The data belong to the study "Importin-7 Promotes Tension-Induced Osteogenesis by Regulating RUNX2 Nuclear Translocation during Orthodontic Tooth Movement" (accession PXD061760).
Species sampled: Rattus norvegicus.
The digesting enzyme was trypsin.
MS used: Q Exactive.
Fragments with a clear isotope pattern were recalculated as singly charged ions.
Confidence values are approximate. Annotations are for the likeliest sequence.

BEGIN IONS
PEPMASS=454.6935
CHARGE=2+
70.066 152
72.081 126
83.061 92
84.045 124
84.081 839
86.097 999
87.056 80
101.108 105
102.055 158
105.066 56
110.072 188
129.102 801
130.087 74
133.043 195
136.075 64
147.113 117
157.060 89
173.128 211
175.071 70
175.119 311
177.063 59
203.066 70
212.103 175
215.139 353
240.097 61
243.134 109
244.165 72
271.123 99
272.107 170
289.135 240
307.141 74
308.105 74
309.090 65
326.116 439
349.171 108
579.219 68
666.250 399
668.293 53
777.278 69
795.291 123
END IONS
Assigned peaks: 84.045 = imm(E-H2O), 86.097 = imm(L/I), 102.055 = imm(E), 133.043 = imm(C(cam)), 175.119 = y1, 215.139 = a2, 243.134 = b2, 579.219 = y4, 666.250 = y5, 777.278 = y6-H2O, 795.291 = y6
Best match: LESC[+57.0215]EDR
Assignment confidence: 98%
Mods: carbamidomethylation on C4
Calculated monoisotopic mass: 907.3705 Da
Precursor mass error: +2.1 ppm
Intensity explained: 38%
Backbone bonds with an ion: 4 of 6
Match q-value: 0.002
Measured neutral mass: 907.372 Da